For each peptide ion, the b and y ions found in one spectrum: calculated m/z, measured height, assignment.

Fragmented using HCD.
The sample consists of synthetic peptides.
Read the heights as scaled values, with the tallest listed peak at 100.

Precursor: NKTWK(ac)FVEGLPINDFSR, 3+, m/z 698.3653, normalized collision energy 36
175.119=7.0% <y1>;
243.145=5.0% <b2>;
262.151=3.0% <y2>;
344.193=3.0% <b3>;
350.692=4.0% <b5^2+>;
409.219=23.0% <y3>;
424.227=2.0% <b6^2+>;
424.717=12.0% <y7^2+>;
524.246=5.0% <y4>;
530.272=2.0% <b4>;
638.289=36.0% <y5>;
700.378=10.0% <b5>;
751.373=18.0% <y6>;
847.446=11.0% <b6>;
848.426=100.0% <y7>;
946.515=4.0% <b7>;
961.510=2.0% <y8>;
1018.532=12.0% <y9>;
1132.579=7.0% <b9>;
1147.574=7.0% <y10>;
1246.643=2.0% <y11>

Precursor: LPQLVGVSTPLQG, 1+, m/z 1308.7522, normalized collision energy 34
204.098=14.0% <y2>;
211.144=12.0% <b2>;
317.182=3.0% <y3>;
339.203=100.0% <b3>;
414.235=32.0% <y4>;
452.287=44.0% <b4>;
515.282=7.0% <y5>;
551.355=22.0% <b5>;
608.377=22.0% <b6>;
707.445=13.0% <b7>;
794.477=3.0% <b8>;
895.525=2.0% <b9>;
992.578=1.0% <b10>

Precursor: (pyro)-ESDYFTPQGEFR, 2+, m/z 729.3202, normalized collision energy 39
175.119=19.0% <y1>;
199.071=4.0% <b2>;
314.098=10.0% <b3>;
322.187=28.0% <y2>;
367.185=4.0% <y6^2+>;
477.162=9.0% <b4>;
508.251=15.0% <y4>;
636.310=10.0% <y5>;
725.278=3.0% <b6>;
733.363=100.0% <y6>;
834.410=28.0% <y7>;
981.479=14.0% <y8>

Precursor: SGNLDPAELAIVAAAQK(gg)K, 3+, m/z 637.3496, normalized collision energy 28
145.061=11.0% <b2>;
147.113=9.0% <y1>;
259.104=48.0% <b3>;
365.714=8.0% <y6^2+>;
372.188=21.0% <b4>;
389.251=21.0% <y2>;
415.248=8.0% <y7^2+>;
487.215=27.0% <b5>;
517.309=17.0% <y3>;
588.346=63.0% <y4>;
659.383=78.0% <y5>;
712.417=91.0% <y13^2+>;
730.421=100.0% <y6>;
769.930=49.0% <y14^2+>;
784.347=16.0% <b8>;
826.473=22.0% <y15^2+>;
829.489=70.0% <y7>;
897.431=15.0% <b9>;
942.573=27.0% <y8>;
968.468=46.0% <b10>;
1013.610=21.0% <y9>;
1081.552=30.0% <b11>;
1126.694=10.0% <y10>

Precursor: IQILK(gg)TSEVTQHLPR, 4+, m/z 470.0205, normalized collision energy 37
175.119=38.0% <y1>;
242.150=100.0% <b2>;
251.145=11.0% <y6^3+>;
261.661=26.0% <y4^2+>;
272.172=98.0% <y2>;
284.168=5.0% <y7^3+>;
355.234=31.0% <b3>;
376.214=16.0% <y6^2+>;
385.256=60.0% <y3>;
425.748=18.0% <y7^2+>;
468.318=4.0% <b4>;
490.270=11.0% <y8^2+>;
508.283=7.0% <y12^3+>;
522.315=97.0% <y4>;
533.786=32.0% <y9^2+>;
584.309=37.0% <y10^2+>;
650.373=48.0% <y5>;
705.378=11.0% <y11^2+>;
751.421=95.0% <y6>;
850.489=37.0% <y7>;
979.532=19.0% <y8>;
1066.564=26.0% <y9>;
1167.612=28.0% <y10>

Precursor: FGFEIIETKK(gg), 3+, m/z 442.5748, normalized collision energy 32
205.097=100.0% <b2>;
245.653=1.0% <y3^2+>;
261.156=34.0% <y1>;
352.166=39.0% <b3>;
366.716=3.0% <y5^2+>;
389.251=41.0% <y2>;
481.208=83.0% <b4>;
490.298=72.0% <y3>;
561.314=2.0% <y8^2+>;
594.292=24.0% <b5>;
619.341=76.0% <y4>;
732.425=63.0% <y5>;
845.509=22.0% <y6>;
974.552=7.0% <y7>

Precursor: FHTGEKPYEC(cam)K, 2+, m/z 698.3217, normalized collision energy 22
147.113=5.0% <y1>;
285.135=100.0% <b2>;
307.143=42.0% <y2>;
386.182=26.0% <b3>;
436.186=5.0% <y3>;
556.258=16.0% <y9^2+>;
572.246=14.0% <b5>;
624.788=39.0% <y10^2+>;
625.269=31.0% <b10^2+>;
696.302=28.0% <y5>;
700.341=21.0% <b6>;
824.397=14.0% <y6>;
953.440=4.0% <y7>;
960.457=5.0% <b8>;
1010.461=32.0% <y8>;
1089.500=29.0% <b9>;
1111.509=85.0% <y9>